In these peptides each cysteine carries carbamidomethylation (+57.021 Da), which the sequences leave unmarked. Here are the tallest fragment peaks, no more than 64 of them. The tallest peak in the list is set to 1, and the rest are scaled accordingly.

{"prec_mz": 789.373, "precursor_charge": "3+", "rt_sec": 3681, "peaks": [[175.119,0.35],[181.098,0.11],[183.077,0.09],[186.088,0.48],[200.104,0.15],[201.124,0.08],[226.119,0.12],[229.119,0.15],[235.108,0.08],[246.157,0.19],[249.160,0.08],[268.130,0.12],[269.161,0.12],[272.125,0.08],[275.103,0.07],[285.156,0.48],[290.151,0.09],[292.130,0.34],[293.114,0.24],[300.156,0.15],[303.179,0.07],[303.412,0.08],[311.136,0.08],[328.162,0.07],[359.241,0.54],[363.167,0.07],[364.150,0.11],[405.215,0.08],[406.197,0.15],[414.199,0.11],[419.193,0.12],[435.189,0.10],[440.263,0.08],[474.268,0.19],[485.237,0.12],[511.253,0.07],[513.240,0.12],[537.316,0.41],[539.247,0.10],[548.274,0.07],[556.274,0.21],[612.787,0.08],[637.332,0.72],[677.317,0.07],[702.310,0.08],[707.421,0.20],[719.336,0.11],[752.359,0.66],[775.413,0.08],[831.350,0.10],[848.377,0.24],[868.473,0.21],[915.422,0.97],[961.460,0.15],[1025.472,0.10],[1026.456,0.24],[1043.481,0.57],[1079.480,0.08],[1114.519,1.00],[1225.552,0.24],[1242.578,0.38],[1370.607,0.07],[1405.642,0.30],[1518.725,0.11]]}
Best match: NAVEAAYELYQAQYDYDLAR (0.99)
PTMs: none; Calculated monoisotopic mass: 2365.0863 Da; Explained intensity: 83%; Bonds covered: 18 of 19; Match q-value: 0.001; Measured neutral mass: 2365.097 Da; Order taken from the database: N1-A2
Peaks accounted for: 175.119: y(1) | 186.088: b(2) | 200.104: int. QA | 201.124: int. VE-CO | 229.119: int. VE | 235.108: int. AY | 246.157: y(2) | 268.130: b(3)-NH3 | 272.125: int. EAA | 275.103: int. YE-H2O | 285.156: b(3) | 292.130: int. YQ | 293.114: int. YE | 300.156: int. AVE | 328.162: int. QAQ | 359.241: y(3) | 363.167: int. YQA | 364.150: int. AYE | 405.215: int. LYQ | 406.197: int. YEL | 414.199: b(4) | 435.189: int. EAAY | 474.268: y(4) | 485.237: b(5) | 513.240: y(8)-H2O++ | 539.247: b(6)-NH3 | 556.274: b(6) | 612.787: y(10)-H2O++ | 637.332: y(5) | 702.310: b(7)-NH3 | 719.336: b(7) | 752.359: y(6) | 831.350: b(8)-NH3 | 848.377: b(8) | 915.422: y(7) | 961.460: b(9) | 1025.472: y(8)-H2O | 1026.456: y(8)-NH3 | 1043.481: y(8) | 1114.519: y(9) | 1225.552: y(10)-NH3 | 1242.578: y(10) | 1405.642: y(11) | 1518.725: y(12)

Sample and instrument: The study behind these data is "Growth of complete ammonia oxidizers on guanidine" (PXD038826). The sample analysed here came from Candidatus Nitrospira inopinata. The enzyme used for digestion was trypsin. Mass spectrometer Q Exactive HF, fragmentation HCD.